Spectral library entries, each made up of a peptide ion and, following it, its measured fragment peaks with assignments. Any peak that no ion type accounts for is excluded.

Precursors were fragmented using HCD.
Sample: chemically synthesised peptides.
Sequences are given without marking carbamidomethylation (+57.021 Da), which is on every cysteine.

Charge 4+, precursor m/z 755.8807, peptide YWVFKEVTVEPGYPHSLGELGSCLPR
110.071 = 52 Imm-H
120.081 = 97 Imm-F
127.087 = 9 PG-CO internal
133.042 = 10 Imm-C(cam)
136.076 = 100 Imm-Y
155.081 = 25 PG internal
159.076 = 17 GE-CO internal
159.091 = 29 Imm-W
171.113 = 9 LG internal
173.128 = 23 VT-CO internal
175.119 = 24 y1
183.150 = 24 LP-CO internal
187.071 = 14 GE internal
201.123 = 25 VT internal
207.125 = 16 PH-CO internal
211.144 = 14 LP internal
235.119 = 54 PH internal
255.145 = 17 y2-NH3
261.123 = 19 YP internal
272.172 = 23 y2
276.169 = 13 FK internal
318.145 = 13 PGY internal
322.154 = 48 a2
350.149 = 51 b2
449.218 = 14 b3
504.284 = 14 VFKE internal
545.289 = 10 y4
632.321 = 11 y5
654.335 = 15 y12-H2O²⁺
663.340 = 14 y12²⁺
689.339 = 38 y6
711.860 = 14 y13²⁺
712.360 = 16 y13²⁺ isotope
802.429 = 24 y7
870.434 = 12 y16²⁺
931.472 = 9 y8
988.484 = 38 y9
1101.574 = 21 y10
1188.605 = 41 y11
1422.719 = 18 y13
Certainty: 99%

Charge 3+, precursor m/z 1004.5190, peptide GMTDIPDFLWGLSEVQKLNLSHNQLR
120.081 = 9 Imm-F
159.091 = 9 Imm-W
161.074 = 57 a2
175.119 = 19 y1
189.069 = 54 b2
199.071 = 10 TD-H2O internal
201.123 = 10 LS internal
213.087 = 44 PD internal
217.081 = 30 TD internal
272.106 = 17 b3-H2O
288.202 = 7 y2
290.116 = 26 b3
348.121 = 8 MTD internal
357.193 = 8 LWG internal
360.155 = 87 PDF internal
387.134 = 51 b4-H2O
387.188 = 19 GLSE internal
405.143 = 75 b4
473.242 = 40 IPDF internal
490.231 = 27 a5
500.216 = 15 b5-H2O
518.227 = 23 b5
530.309 = 20 y4
659.319 = 15 PDFLW internal
667.364 = 27 y5
716.340 = 15 PDFLWG internal
754.394 = 42 y6
833.457 = 13 y14²⁺
867.475 = 20 y7
889.996 = 7 y15²⁺
918.509 = 38 y16²⁺
981.523 = 47 y8
1011.549 = 48 y17²⁺
1068.094 = 15 y18²⁺
1094.604 = 42 y9
1141.633 = 20 y19²⁺
1199.141 = 10 y20²⁺
1222.702 = 27 y10
1239.157 = 19 y21-NH3²⁺
1247.662 = 100 y21²⁺
1350.758 = 35 y11
1449.826 = 19 y12
1578.882 = 11 y13
1665.899 = 21 y14
1836.016 = 18 y16
Certainty: 99%